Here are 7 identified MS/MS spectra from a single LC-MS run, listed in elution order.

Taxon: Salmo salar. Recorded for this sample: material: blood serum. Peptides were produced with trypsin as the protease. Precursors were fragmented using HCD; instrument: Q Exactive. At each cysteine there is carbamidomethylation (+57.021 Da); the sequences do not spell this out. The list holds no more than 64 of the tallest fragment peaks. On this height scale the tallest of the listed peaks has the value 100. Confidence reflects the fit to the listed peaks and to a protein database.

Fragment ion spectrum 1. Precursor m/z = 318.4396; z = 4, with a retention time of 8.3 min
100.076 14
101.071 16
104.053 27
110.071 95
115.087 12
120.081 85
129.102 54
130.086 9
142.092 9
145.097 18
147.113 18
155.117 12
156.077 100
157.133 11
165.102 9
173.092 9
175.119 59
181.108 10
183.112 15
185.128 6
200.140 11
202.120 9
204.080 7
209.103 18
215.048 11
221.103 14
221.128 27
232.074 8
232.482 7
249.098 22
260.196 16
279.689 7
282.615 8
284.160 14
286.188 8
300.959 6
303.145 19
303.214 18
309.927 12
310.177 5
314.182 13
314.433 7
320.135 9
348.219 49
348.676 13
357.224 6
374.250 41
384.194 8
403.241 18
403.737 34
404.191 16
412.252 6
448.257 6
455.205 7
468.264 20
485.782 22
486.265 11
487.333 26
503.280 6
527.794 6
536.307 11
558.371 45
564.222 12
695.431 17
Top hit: KATFQHAIAKR (99%)
PTMs: none
Calculated monoisotopic mass: 1269.7306 Da
Protein match: Albumin 2 (alb2, Q03156)
Order taken from the database: K1-A2
Identified fragments: 101.071 = imm. Q | 110.071 = imm. H | 120.081 = imm. F | 142.092 = b3-H2O^2 | 145.097 = internal AT-CO | 157.133 = internal AI-CO | 173.092 = internal AT | 175.119 = y1 | 181.108 = internal HA-CO | 183.112 = b2-NH3 | 185.128 = internal AI | 200.140 = b2 | 209.103 = internal HA | 232.482 = y6^3 | 279.689 = y5^2 | 284.160 = b3-NH3 | 286.188 = y2-NH3 | 303.214 = y2 | 314.182 = precursor-NH3^4 | 314.433 = precursor-NH3^4 M+1 | 348.219 = y6^2 | 348.676 = b6-NH3^2 | 357.224 = y3-NH3 | 374.250 = y3 | 384.194 = b7-NH3^2 | 403.737 = y7-NH3^2 | 412.252 = y7^2 | 448.257 = b4 | 485.782 = y8^2 | 487.333 = y4 | 527.794 = y9-NH3^2 | 536.307 = y9^2 | 558.371 = y5 | 695.431 = y6

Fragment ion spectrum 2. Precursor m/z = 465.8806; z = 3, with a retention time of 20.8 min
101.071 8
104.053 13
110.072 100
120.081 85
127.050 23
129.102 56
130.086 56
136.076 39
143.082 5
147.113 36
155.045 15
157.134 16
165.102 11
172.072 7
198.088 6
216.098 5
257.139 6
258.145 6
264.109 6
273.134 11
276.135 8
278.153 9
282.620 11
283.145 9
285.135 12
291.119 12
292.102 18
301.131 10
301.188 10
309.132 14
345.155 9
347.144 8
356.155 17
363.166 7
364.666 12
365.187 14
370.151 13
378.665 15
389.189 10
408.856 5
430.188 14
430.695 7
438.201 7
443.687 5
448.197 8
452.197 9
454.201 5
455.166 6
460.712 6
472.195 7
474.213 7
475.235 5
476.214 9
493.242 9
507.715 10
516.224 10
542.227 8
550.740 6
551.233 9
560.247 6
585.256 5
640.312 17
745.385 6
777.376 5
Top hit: GNHYFHFQSMK (99%)
PTMs: none
Calculated monoisotopic mass: 1394.6190 Da
Protein match: Hemopexin (hpxa, A0A1S3PQV6)
Order taken from the database: G1-N2
Identified fragments: 101.071 = imm. Q | 104.053 = imm. M | 110.072 = imm. H | 120.081 = imm. F | 129.102 = y1-H2O | 130.086 = y1-NH3 | 136.076 = imm. Y | 147.113 = y1 | 155.045 = b2-NH3 | 172.072 = b2 | 198.088 = internal QS-H2O | 216.098 = internal QS | 257.139 = internal FH-CO | 276.135 = internal FQ | 278.153 = y2 | 285.135 = internal FH | 291.119 = b3-H2O | 292.102 = b3-NH3 | 301.131 = b5-H2O^2 | 309.132 = b3 | 345.155 = internal FQS-H2O | 363.166 = internal FQS | 365.187 = y3 | 370.151 = b6-NH3^2 | 378.665 = b6^2 | 389.189 = y6^2 | 408.856 = y9^3 | 443.687 = b7-NH3^2 | 448.197 = internal HYF | 452.197 = b7^2 | 454.201 = y7-NH3^2 | 455.166 = b4-NH3 | 472.195 = b4 | 475.235 = y4-H2O | 476.214 = y4-NH3 | 493.242 = y4 | 507.715 = b8-NH3^2 | 516.224 = b8^2 | 550.740 = b9-H2O^2 | 551.233 = b9-NH3^2 | 585.256 = internal HYFH | 640.312 = y5 | 777.376 = y6

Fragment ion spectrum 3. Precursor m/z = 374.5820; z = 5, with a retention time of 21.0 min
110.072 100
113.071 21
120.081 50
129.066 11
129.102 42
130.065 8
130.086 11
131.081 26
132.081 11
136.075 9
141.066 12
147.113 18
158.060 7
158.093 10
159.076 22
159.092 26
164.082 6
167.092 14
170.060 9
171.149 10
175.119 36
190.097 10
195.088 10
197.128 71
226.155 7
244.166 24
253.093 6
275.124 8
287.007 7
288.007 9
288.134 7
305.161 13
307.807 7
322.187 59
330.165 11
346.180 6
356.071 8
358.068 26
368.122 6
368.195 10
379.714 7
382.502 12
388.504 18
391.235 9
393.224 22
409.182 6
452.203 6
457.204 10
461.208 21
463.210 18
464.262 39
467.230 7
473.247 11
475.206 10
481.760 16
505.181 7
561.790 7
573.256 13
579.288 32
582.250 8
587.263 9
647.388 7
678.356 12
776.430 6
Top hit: ELDDHHHLGHVDAAFR (90%)
PTMs: none
Calculated monoisotopic mass: 1867.8714 Da
Protein match: Hemopexin (hpxb, A0A1S3MVQ2)
Order taken from the database: E1-H6, H7-H10
Identified fragments: 110.072 = imm. H | 120.081 = imm. F | 158.093 = y1-NH3 | 175.119 = y1 | 305.161 = y2-NH3 | 322.187 = y2 | 330.165 = a3 | 368.122 = internal DDH | 393.224 = y3 | 409.182 = internal GHVD | 464.262 = y4 | 505.181 = internal DDHH | 561.790 = y10^2 | 579.288 = y5 | 587.263 = b10-H2O^2 | 678.356 = y6

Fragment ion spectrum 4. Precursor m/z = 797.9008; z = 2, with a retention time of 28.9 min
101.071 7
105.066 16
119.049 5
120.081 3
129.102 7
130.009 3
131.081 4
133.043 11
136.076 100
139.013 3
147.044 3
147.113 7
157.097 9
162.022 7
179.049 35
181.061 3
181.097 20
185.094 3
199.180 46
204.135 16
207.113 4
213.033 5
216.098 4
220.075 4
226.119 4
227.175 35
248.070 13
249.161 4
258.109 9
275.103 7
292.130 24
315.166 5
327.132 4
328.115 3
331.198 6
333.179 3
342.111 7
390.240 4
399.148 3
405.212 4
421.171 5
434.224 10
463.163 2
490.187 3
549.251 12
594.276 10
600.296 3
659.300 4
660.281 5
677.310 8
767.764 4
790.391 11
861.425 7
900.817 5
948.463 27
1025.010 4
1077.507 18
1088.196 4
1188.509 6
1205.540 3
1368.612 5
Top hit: LLYQESALQDTEGK (99%)
PTMs: none
Calculated monoisotopic mass: 1593.7886 Da
Order taken from the database: none
Identified fragments: 101.071 = imm. Q | 129.102 = y1-H2O | 136.076 = imm. Y | 147.113 = y1 | 199.180 = a2 | 204.135 = y2 | 227.175 = b2 | 258.109 = internal QE | 292.130 = internal YQ | 315.166 = y3-H2O | 333.179 = y3 | 390.240 = b3 | 405.212 = internal LYQ | 421.171 = internal YQE | 434.224 = y4 | 549.251 = y5 | 594.276 = y11-H2O^2 | 659.300 = y6-H2O | 660.281 = y6-NH3 | 677.310 = y6 | 790.391 = y7 | 861.425 = y8 | 948.463 = y9 | 1077.507 = y10

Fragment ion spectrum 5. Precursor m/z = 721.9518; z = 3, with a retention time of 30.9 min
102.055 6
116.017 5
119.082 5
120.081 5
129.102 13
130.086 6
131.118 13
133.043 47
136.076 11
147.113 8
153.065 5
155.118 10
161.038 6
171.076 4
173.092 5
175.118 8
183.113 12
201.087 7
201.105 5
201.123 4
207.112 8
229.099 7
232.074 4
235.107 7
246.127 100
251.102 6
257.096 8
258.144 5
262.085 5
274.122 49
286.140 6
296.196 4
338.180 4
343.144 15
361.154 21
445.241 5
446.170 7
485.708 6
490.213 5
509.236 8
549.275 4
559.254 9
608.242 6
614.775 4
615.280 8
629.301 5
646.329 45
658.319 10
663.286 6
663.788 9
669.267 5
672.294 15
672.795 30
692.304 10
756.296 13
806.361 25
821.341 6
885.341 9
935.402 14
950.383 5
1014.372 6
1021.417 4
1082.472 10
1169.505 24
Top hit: LCLGDVCTCAEESCSM(+15.99)QK (99%)
PTMs: oxidation on M16
Calculated monoisotopic mass: 2162.8411 Da
Order taken from the database: L1-C2, L3-D5, C7-A10, S15-Q17
Identified fragments: 102.055 = imm. E | 129.102 = y1-H2O | 130.086 = y1-NH3 | 133.043 = imm. C(cam) | 147.113 = y1 | 246.127 = a2 | 258.144 = y2-NH3 | 274.122 = b2 | 286.140 = internal LGD | 445.241 = y4-CH4SO | 446.170 = internal CLGD | 509.236 = y4 | 559.254 = b5 | 658.319 = b6 | 669.267 = y5 | 692.304 = y6-CH4SO | 756.296 = y6 | 821.341 = y7-CH4SO | 885.341 = y7 | 950.383 = y8-CH4SO | 1014.372 = y8 | 1021.417 = y9-CH4SO
Likely also present: CLSFECPPNYR (2+, m/z 721.81): 175.118 = y1 | 338.180 = y2 | 361.154 = b3 | 549.275 = y4 | 646.329 = y5 | 806.361 = y6 | 935.402 = y7 | 1082.472 = y8 | 1169.505 = y9

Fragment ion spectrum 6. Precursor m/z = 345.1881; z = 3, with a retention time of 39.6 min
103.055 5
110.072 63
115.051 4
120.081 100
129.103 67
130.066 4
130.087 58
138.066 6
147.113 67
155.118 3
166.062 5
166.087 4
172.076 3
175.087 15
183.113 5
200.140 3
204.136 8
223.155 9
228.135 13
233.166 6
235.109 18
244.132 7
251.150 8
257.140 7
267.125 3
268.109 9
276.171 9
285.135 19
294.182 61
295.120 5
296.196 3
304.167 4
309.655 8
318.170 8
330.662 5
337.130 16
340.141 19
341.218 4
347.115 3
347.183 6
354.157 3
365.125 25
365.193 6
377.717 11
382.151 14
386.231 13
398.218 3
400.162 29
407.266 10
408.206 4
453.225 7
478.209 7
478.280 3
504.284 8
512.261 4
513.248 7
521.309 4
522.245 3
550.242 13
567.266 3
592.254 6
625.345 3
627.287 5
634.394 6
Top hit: DFHINLFK (99%)
PTMs: none
Calculated monoisotopic mass: 1032.5393 Da
Order taken from the database: D1-F2
Identified fragments: 110.072 = imm. H | 120.081 = imm. F | 129.103 = y1-H2O | 130.087 = y1-NH3 | 147.113 = y1 | 200.140 = internal IN-CO | 204.136 = y3^2 | 223.155 = internal HI-CO | 228.135 = internal IN | 235.109 = a2 | 251.150 = internal HI | 257.140 = internal FH-CO | 276.171 = y2-H2O | 285.135 = internal FH | 294.182 = y2 | 341.218 = internal INL | 365.193 = internal HIN | 377.717 = y6-NH3^2 | 382.151 = b3-H2O | 386.231 = y6^2 | 398.218 = internal FHI | 400.162 = b3 | 407.266 = y3 | 478.280 = internal HINL | 504.284 = y4-NH3 | 512.261 = internal FHIN | 513.248 = b4 | 521.309 = y4 | 627.287 = b5 | 634.394 = y5

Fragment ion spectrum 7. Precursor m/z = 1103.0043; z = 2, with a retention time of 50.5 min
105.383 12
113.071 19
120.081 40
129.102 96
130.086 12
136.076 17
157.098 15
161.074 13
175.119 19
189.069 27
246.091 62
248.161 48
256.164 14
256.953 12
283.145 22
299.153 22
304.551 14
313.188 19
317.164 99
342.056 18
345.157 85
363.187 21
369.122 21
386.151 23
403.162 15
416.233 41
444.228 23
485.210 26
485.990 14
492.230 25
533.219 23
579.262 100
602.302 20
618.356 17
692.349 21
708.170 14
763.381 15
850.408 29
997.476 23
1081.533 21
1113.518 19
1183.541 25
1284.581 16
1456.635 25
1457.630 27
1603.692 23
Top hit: GMGVVSAFGDTADFSAISEDTK (99%)
PTMs: none
Calculated monoisotopic mass: 2203.9943 Da
Protein match: Alpha-1-antitrypsin homolog (LOC106608112, A0A1S3SAE4)
Order taken from the database: G1-M2, S6-A7, G9-D10, A12-D13, T21-K22
Identified fragments: 120.081 = imm. F | 129.102 = y1-H2O | 130.086 = y1-NH3 | 157.098 = internal GV | 161.074 = a2 | 189.069 = b2 | 246.091 = b3 | 248.161 = y2 | 256.164 = internal GVV | 317.164 = a4 | 345.157 = b4 | 363.187 = y3 | 416.233 = a5 | 444.228 = b5 | 492.230 = y4 | 579.262 = y5 | 602.302 = b7 | 692.349 = y6 | 763.381 = y7 | 850.408 = y8 | 997.476 = y9 | 1183.541 = y11 | 1284.581 = y12 | 1456.635 = y14 | 1457.630 = y14 M+1 | 1603.692 = y15